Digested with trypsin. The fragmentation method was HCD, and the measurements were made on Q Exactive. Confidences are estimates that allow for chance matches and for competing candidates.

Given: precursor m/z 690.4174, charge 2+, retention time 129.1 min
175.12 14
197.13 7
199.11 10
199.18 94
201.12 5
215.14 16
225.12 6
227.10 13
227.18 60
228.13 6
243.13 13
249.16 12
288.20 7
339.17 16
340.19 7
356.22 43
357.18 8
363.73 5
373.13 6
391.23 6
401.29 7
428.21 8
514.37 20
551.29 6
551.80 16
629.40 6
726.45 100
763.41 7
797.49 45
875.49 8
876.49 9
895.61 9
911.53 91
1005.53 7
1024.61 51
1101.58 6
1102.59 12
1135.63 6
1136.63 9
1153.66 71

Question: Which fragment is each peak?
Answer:
m/z 175.12: y1 +R
m/z 288.20: y2 +I
m/z 401.29: y3 +I
m/z 514.37: y4 +I
m/z 629.40: y5 +D
m/z 726.45: y6 +P
m/z 363.73: y6 2+
m/z 797.49: y7 +A
m/z 911.53: y8 +N
m/z 1024.61: y9 +L
m/z 1153.66: y10 +E
m/z 227.18: b2 +LI
m/z 356.22: b3 +E
m/z 1136.63: y10-NH3
m/z 199.18: a2
m/z 215.14: IE-CO internal
m/z 225.12: IE-H2O internal
m/z 228.13: LN internal
m/z 243.13: IE internal
m/z 339.17: ELN-H2O internal
m/z 357.18: ELN internal
m/z 428.21: ELNA internal

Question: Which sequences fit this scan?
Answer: LIELNAPDIIIR
Estimated confidence: 99%

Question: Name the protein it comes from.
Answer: DNA-directed RNA polymerase subunit beta' (rpoC, O67763), residues 413 to 424.